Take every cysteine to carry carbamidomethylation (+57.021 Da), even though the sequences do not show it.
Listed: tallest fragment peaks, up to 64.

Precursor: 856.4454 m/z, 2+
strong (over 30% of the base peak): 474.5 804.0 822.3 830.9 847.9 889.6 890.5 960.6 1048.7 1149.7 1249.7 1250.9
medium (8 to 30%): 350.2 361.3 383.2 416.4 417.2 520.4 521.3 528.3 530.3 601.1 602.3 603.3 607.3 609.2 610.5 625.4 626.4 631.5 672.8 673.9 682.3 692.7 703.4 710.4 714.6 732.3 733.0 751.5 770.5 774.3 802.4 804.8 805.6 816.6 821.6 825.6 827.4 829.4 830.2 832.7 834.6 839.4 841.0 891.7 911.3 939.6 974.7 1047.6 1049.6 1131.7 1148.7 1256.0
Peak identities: y3 +GER at 361.3; y4 +I at 474.5; y6 +TK at 703.4; y7 +E at 832.7; y8 +G at 889.6; y9 +A at 960.6; y10 +S at 1047.6; y11 +T at 1148.7; y12 +T at 1249.7; y12++ at 625.4; b3 +TFT at 350.2; prec-H2O++ at 847.9; y8 isotope at 890.5
Suggested sequence: TFTITTSAGETKIGER
Estimated probability: 0.99
Modified residues: none
Formula: C73H122N20O27
Calculated mass: 1710.8788 Da
Precursor error: -1.5 ppm
Bond coverage: 10 of 15
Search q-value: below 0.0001
Protein: Proline betaine:corrinoid methyltransferase (mtpB, P0DX09)
Order taken from the database: T1-T3, T11-K12, G14-R16

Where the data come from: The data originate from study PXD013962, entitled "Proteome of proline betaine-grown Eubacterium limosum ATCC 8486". The sample originates from Eubacterium limosum. Sample conditions: strain: ATCC 8486; material: cells; medium: defined medium with 50 mM proline betaine; treatment: growth substrate proline betaine. Proteolytic enzyme: trypsin. MS/MS acquired on Orbitrap Fusion. Fragments were measured at unit resolution, so match them within 0.5 m/z.